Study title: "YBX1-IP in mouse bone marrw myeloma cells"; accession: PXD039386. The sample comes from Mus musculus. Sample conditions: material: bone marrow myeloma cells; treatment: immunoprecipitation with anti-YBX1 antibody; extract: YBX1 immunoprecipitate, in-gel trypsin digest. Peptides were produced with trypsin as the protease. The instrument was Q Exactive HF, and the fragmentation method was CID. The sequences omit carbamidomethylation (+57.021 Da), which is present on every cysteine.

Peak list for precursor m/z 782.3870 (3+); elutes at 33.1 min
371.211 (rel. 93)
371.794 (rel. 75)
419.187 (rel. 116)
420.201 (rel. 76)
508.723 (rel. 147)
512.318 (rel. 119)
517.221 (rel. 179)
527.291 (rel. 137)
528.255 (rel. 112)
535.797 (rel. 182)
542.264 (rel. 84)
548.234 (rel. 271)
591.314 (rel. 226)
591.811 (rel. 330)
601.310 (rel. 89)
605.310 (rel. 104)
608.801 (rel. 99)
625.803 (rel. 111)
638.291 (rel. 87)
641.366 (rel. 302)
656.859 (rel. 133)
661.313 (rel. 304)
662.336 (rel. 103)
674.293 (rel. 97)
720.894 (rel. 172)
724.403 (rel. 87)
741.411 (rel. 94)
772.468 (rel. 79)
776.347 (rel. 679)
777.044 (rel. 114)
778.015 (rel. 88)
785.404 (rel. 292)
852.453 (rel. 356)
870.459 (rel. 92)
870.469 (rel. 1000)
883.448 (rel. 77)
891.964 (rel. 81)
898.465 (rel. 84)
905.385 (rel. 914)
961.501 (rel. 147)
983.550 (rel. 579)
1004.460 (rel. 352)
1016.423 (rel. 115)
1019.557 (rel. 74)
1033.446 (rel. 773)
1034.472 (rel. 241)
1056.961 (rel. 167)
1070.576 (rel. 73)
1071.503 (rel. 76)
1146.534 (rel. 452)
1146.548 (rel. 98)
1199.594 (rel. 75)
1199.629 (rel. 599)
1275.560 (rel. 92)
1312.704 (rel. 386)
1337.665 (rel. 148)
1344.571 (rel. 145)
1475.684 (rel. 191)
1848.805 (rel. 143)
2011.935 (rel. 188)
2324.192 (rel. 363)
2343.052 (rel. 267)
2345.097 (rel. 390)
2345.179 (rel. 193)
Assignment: IRELETQISELQEDLES(fo)ER
Est. probability: 0.85
Modified residues: formylation on S17
Chemical formula: C97H161N27O40
Monoisotopic mass: 2344.1394 Da
Mass error: -0.1 ppm
Cleavages seen: 12 of 18
Protein: Myosin-9 (Myh9, Q8VDD5)
Protein positions: 1106-1124
Species: Mus musculus
Precursor neutral mass: 2344.139 Da
Assignments: 870.469 -> b(7); 905.385 -> y(7); 1033.446 -> y(8); 776.347 -> y(6); 1199.629 -> b(10); 983.550 -> b(8); 1146.534 -> y(9); 1312.704 -> b(11); 852.453 -> b(7)-H2O; 591.811 -> b(10)-NH3(2+); 661.313 -> y(5); 641.366 -> b(5); 785.404 -> b(13)(2+); 548.234 -> y(4); 591.314 -> b(10)-H2O(2+); 1475.684 -> y(12); 535.797 -> b(9)(2+); 517.221 -> y(8)(2+); 720.894 -> b(12)(2+); 1344.571 -> y(11)-H2O; 527.291 -> b(9)-NH3(2+); 656.859 -> b(11)(2+); 512.318 -> b(4); 419.187 -> y(3); 1016.423 -> y(8)-NH3; 1275.560 -> y(10); 724.403 -> b(6)-H2O; 638.291 -> y(10)(2+); 1070.576 -> b(9)